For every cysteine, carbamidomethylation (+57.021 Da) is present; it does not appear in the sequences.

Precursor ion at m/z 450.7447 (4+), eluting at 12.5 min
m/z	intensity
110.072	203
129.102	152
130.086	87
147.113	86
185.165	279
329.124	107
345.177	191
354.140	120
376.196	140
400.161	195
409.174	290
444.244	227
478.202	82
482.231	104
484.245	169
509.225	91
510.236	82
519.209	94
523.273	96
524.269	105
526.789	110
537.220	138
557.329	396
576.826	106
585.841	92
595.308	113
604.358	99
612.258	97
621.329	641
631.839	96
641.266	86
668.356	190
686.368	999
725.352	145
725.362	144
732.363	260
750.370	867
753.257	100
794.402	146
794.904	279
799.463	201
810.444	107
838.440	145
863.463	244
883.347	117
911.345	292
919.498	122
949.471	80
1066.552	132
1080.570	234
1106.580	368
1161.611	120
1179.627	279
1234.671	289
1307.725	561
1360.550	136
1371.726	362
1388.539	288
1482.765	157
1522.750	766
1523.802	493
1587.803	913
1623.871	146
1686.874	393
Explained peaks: 147.113 y1, 409.174 y3, 621.329 y5, 750.370 y6, 863.463 y7, 1106.580 y9, 1234.671 y10, 1371.726 y11, 686.368 y11 2+, 1587.803 y13, 794.402 y13 2+, 1686.874 y14, 1179.627 b10, 129.102 y1-H2O, 130.086 y1-NH3, 345.177 y3-CH4SO, 444.244 y4-CH4SO, 557.329 y5-CH4SO, 732.363 y6-H2O, 1307.725 y11-CH4SO, 1482.765 y12-H2O, 1523.802 y13-CH4SO, 919.498 b8-H2O, 1161.611 b10-H2O, 185.165 a2, 354.140 internal SEH, 110.072 Imm-H, 794.904 y13 2+ iso1
Top candidate: LVSEHKDKLELVM[Oxidation]DK [99%]
Modifications: oxidation on M13 | Chemical formula: C78H134N20O26S | Precursor error: -0.1 ppm | Explained intensity: 64% | Bonds covered: 10 of 14 | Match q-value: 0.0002 | Observed mass: 1798.950 Da | Residues the ladder does not order: S3-E4, D7-K8, L11-V12, M13-D14

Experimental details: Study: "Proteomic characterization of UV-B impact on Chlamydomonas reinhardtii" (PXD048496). Species of origin: Chlamydomonas reinhardtii. Conditions of this sample: material: cells, membrane-enriched pellet; treatment: UV-B; time: 16 h; medium: High Salt Medium. Protease for the digest: trypsin. Instrument = Q Exactive HF.